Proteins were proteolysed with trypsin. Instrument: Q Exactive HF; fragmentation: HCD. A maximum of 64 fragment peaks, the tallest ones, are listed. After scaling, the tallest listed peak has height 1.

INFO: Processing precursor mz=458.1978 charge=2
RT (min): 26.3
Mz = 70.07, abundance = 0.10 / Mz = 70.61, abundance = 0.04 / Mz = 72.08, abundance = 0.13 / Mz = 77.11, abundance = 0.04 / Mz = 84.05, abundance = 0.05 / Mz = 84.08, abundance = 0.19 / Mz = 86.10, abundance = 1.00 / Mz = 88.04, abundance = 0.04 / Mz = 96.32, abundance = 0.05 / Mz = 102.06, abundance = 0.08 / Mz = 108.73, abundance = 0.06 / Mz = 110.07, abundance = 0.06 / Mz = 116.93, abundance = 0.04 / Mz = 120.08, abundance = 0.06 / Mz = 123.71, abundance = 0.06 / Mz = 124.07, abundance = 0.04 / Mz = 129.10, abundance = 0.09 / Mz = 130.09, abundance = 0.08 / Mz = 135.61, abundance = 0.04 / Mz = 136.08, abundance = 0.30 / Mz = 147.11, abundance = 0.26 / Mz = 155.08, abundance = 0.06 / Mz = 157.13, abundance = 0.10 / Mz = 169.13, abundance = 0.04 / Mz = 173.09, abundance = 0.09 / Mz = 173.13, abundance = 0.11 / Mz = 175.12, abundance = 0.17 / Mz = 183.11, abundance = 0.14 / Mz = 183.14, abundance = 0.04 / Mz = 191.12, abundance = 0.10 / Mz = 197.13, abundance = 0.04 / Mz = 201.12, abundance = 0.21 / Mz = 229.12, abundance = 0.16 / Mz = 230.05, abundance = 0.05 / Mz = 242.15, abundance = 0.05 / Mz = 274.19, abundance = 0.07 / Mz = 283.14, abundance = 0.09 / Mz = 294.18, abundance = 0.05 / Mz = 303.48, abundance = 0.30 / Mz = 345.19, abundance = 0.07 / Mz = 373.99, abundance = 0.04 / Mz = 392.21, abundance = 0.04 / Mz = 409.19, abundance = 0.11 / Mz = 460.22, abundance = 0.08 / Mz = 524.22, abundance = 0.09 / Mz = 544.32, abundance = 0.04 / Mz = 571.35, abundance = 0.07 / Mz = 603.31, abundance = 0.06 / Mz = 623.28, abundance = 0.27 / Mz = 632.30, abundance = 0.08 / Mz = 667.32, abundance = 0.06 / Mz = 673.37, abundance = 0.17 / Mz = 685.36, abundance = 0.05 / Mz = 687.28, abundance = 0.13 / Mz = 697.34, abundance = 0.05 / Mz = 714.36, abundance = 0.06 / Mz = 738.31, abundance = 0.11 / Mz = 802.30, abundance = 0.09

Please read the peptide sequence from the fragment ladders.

The precursor at m/z 458.1978, charge 2+, has a neutral mass of 914.381 Da.

We read the y series from the C-terminus, starting from water plus a proton (19.018):
y1 175.12: +156.10 = R
y3 409.19: +234.07 = tentatively M(+15.99) + S, order unknown
y4 524.22: +115.03 = D
y5 687.28: +163.06 = Y
y6 802.30: +115.02 = D
Difference between MH+ and the last y ion: 113.09 = L/I

These singly charged ions give only part of the sequence: LDYD(234.07 Da)R. Read L as L or I.

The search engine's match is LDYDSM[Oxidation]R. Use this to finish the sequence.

Gap 234.07 -> SM[Oxidation] (234.067)
Peptide mass: 914.380 Da (calculated).

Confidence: 0.99
Assignments:
ion	m/z
y1	175.12
y3	409.19
y4	524.22
y5	687.28
y6	802.30
b2	229.12
y3-CH4SO	345.19
y4-CH4SO	460.22
y5-CH4SO	623.28
y6-CH4SO	738.31
a2	201.12
immonium L/I	86.10
immonium D	88.04
immonium Y	136.08